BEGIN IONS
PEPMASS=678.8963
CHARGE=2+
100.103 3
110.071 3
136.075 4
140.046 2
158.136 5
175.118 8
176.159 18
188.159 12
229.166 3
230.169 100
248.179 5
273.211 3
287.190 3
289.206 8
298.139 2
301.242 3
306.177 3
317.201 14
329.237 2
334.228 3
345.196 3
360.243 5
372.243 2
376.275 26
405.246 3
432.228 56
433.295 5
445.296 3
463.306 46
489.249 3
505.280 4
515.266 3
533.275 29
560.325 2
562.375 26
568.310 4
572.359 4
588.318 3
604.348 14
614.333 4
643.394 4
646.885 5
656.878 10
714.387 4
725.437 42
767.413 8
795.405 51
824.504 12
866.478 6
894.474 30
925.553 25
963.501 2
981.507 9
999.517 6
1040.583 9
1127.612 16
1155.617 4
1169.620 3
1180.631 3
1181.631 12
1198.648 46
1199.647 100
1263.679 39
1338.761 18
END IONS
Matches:
* [TMT6plex]-SDTVYVSK[TMT6plex]	90%
Modifications: a TMT 6/10/11-plex tag on the N-terminus and a TMT 6/10/11-plex tag on K8
Formula: C55[13C]8H103N11[15N]2O19
Calculated mass: 1355.7702 Da
Intensity explained: 57%
Bond coverage: 7 of 7
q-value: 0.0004
Measured neutral mass: 1355.778 Da
Order not fixed by the main ion series: none
Peak labels: 376.275 = y1 | 463.306 = y2 | 562.375 = y3 | 725.437 = y4 | 824.504 = y5 | 925.553 = y6 | 1040.583 = y7 | 317.201 = b1 | 432.228 = b2 | 533.275 = b3 | 795.405 = b5 | 894.474 = b6 | 981.507 = b7 | 445.296 = y2-18 | 515.266 = b3-18 | 614.333 = b4-18 | 963.501 = b7-18 | 289.206 = a1 | 505.280 = a3 | 767.413 = a5 | 866.478 = a6 | 136.075 = imm. Y | 230.169 = whole tag

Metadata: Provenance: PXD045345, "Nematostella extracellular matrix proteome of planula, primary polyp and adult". The sample comes from Nematostella vectensis. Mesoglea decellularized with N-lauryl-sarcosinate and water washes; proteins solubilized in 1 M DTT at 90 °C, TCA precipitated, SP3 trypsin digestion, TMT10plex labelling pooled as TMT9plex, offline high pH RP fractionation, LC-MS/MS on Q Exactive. Sample conditions: material: decellularized mesoglea (extracellular matrix). Protein cleavage by trypsin. What were the spectra measured on? Q Exactive.